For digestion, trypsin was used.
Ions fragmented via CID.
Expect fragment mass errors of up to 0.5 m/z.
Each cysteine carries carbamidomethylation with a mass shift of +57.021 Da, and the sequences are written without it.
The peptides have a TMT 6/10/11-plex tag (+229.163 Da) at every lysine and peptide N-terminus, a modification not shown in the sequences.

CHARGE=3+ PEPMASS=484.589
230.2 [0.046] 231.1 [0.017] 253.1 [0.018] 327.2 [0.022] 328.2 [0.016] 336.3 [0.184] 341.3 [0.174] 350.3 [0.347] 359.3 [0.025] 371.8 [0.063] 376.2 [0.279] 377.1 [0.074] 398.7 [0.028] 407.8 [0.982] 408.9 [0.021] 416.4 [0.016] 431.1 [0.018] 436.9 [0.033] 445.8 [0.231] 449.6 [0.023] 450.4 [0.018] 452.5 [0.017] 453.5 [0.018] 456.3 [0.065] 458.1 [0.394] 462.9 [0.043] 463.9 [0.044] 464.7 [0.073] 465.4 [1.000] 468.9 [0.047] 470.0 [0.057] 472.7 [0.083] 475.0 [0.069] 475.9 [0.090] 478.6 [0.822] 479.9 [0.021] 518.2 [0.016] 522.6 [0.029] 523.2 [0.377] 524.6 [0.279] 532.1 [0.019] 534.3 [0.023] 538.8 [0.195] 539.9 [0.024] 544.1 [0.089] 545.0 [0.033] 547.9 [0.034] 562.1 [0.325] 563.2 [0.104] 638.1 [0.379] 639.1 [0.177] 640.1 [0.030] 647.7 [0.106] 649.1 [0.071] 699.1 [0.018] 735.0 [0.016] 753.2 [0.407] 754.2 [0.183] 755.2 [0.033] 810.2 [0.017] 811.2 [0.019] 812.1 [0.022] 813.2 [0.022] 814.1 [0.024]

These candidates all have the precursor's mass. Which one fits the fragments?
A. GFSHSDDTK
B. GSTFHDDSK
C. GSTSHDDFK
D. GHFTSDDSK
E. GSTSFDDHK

Option: C; peptide: GSTSHDDFK. Tally of matched b and y ions: 3 for A, 5 for B, 14 for C, 4 for D and 7 for E.

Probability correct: 99%
Peak assignments:
376.2	y1
523.2	y2
638.1	y3
753.2	y4
445.8	y5^2+
475.0	b3
562.1	b4
350.3	b5^2+
814.1	b6
407.8	b6^2+
465.4	b7^2+
538.8	b8^2+
544.1	b4-18
341.3	b5-18^2+
478.6	precursor-18^3+
545.0	b4-18 iso1
563.2	b4 iso1
639.1	y3 iso1
754.2	y4 iso1